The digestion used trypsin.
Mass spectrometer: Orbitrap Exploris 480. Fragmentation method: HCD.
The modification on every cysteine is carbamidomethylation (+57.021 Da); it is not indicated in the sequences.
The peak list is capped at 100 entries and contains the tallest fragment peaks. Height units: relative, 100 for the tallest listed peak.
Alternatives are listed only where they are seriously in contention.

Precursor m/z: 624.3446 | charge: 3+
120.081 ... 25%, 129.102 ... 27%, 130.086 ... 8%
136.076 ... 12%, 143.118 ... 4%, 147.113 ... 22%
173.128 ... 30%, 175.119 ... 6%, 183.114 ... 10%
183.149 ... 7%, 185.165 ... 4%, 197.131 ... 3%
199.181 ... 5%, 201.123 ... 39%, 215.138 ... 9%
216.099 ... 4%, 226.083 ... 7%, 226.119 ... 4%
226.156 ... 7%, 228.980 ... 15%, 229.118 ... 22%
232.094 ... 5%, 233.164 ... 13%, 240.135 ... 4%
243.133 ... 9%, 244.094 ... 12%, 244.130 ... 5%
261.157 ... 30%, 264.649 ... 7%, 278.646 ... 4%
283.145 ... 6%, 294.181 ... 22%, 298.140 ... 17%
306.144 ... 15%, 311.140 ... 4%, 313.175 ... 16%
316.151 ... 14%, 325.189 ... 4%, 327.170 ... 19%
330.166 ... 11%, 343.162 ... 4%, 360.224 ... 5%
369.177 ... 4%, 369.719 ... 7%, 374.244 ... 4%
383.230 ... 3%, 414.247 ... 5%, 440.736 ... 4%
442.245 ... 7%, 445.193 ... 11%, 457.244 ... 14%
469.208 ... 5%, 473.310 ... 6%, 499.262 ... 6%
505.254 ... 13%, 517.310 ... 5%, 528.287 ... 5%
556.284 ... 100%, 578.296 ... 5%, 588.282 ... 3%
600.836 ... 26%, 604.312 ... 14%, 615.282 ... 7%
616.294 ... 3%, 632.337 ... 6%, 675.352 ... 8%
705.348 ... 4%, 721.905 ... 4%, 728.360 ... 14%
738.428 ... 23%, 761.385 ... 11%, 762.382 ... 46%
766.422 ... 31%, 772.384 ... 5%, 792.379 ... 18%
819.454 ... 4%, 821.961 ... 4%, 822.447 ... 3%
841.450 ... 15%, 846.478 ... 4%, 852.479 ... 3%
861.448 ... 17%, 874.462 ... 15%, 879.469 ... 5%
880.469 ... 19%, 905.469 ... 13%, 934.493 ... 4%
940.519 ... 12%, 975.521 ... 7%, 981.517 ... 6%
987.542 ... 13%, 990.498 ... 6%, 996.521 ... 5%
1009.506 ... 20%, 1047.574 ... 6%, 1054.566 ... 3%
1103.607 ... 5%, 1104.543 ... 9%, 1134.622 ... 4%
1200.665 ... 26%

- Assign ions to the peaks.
  129.10: y1-H2O
130.09: y1-NH3
147.11: y1
201.12: a2
229.12: b2
244.13: y2-NH3
261.16: y2
298.14: b3-H2O
316.15: b3
330.17: int SIE
360.22: y3
445.19: int DSIE
473.31: y4
600.84: y10²⁺
615.28: int PKEME
721.91: y12²⁺
821.96: y14²⁺
846.48: y7
879.47: y15²⁺
975.52: y8
1103.61: y9
1200.67: y10

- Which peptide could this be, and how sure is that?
  1) IDSIEIPKEMEILVNK: 0.99
Probably co-isolated: DRGIGGPLNEVSAFYFK (3+), giving y2 294.18, b4 442.25, y3 457.24, b5 499.26, b6 556.28, y4 604.31, y5 675.35, y6 762.38, b8 766.42, y7 861.45, b9 880.47, y8 990.50, b10 1009.51, y9 1104.54